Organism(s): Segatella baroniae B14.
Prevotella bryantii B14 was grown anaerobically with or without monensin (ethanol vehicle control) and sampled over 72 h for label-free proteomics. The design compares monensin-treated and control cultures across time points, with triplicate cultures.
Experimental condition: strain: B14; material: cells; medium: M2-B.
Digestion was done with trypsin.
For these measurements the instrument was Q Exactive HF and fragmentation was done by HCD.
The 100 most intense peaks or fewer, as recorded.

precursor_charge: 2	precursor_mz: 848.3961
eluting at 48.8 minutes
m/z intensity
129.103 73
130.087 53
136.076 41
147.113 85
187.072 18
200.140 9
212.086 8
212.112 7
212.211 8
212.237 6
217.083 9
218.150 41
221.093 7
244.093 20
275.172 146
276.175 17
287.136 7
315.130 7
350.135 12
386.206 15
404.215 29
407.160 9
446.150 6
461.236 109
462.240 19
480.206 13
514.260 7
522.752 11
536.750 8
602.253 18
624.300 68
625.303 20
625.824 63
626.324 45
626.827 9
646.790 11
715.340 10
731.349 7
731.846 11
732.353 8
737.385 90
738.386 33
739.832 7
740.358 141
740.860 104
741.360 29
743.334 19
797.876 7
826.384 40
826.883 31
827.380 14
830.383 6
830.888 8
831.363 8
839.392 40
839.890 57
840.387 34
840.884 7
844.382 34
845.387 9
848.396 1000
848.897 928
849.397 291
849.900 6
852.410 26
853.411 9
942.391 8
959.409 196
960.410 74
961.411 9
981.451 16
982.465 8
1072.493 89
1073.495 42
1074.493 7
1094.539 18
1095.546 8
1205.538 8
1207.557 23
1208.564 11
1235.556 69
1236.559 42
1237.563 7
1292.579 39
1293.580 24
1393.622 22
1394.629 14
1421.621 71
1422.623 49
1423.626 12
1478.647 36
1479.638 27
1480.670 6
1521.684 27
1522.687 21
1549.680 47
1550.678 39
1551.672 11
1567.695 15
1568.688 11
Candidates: {"TDNDRLEDIYGEGAK": "99%"}
Mods: none
Elemental formula: C70H110N20O29
Calculated mass: 1694.7748 Da
Bond coverage: 13 of 14
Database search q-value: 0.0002
Residues the ladder does not order: N3-D4
Explained peaks:
- y1-H2O, 129.10
- y1-NH3, 130.09
- immonium Y, 136.08
- y1, 147.11
- int(GE), 187.07
- y2-H2O, 200.14
- b2, 217.08
- y2, 218.15
- int(YG), 221.09
- int(GEG), 244.09
- y3, 275.17
- y3 iso1, 276.18
- int(GEGA), 315.13
- int(YGE), 350.14
- y4-H2O, 386.21
- y4, 404.22
- int(YGEG), 407.16
- b4, 446.15
- y5, 461.24
- y5 iso1, 462.24
- b8++, 480.21
- int(DRLE), 514.26
- b9++, 536.75
- b5, 602.25
- y6, 624.30
- y6 iso1, 625.30
- y11++, 625.82
- y11++ iso1, 626.32
- y11++ iso2, 626.83
- b11++, 646.79
- b6, 715.34
- y13-H2O++, 731.35
- y13-NH3++, 731.85
- y13-NH3++ iso1, 732.35
- y7, 737.39
- y7 iso1, 738.39
- b13++, 739.83
- y13++, 740.36
- y13++ iso1, 740.86
- y13++ iso2, 741.36
- y14++, 797.88
- precursor-H2O++, 839.39
- precursor-NH3++, 839.89
- precursor-NH3++ iso1, 840.39
- precursor-NH3++ iso2, 840.88
- b7, 844.38
- b7 iso1, 845.39
- precursor++, 848.40
- precursor++ iso1, 848.90
- precursor++ iso2, 849.40
- precursor++ iso3, 849.90
- y8, 852.41
- y8 iso1, 853.41
- b8-NH3, 942.39
- b8, 959.41
- b8 iso1, 960.41
- b8 iso2, 961.41
- y9, 981.45
- b9, 1072.49
- b9 iso1, 1073.50
- b9 iso2, 1074.49
- y10, 1094.54
- y10 iso1, 1095.55
- a10, 1207.56
- a10 iso1, 1208.56
- b10, 1235.56
- b10 iso1, 1236.56
- b10 iso2, 1237.56
- b11, 1292.58
- b11 iso1, 1293.58
- a12, 1393.62
- a12 iso1, 1394.63
- b12, 1421.62
- b12 iso1, 1422.62
- b12 iso2, 1423.63
- b13, 1478.65
- b13 iso1, 1479.64
- a14, 1521.68
- a14 iso1, 1522.69
- b14, 1549.68
- b14 iso1, 1550.68
- b14 iso2, 1551.67